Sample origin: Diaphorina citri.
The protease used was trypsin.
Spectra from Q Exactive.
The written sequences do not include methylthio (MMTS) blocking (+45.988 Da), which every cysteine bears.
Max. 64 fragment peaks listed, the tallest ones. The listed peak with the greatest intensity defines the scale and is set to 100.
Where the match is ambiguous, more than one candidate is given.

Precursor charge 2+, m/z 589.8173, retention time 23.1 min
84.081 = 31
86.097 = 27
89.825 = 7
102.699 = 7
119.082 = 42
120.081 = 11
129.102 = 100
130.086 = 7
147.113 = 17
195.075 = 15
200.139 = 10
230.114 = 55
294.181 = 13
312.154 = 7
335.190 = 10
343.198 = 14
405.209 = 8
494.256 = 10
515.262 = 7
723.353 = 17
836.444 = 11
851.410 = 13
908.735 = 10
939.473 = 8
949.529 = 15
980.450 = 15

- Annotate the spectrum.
  - 129.102: y1-H2O
- 230.114: b2
- 84.081: K-NH3 immonium
- 86.097: L/I immonium
- 147.113: y1
- 723.353: y7
- 949.529: y9
- 343.198: b3
- 836.444: y8
- 335.190: y3
- 130.086: y1-NH3

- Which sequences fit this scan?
  TQLIDSSVSTK
Probability: 99%
Other contenders: none in contention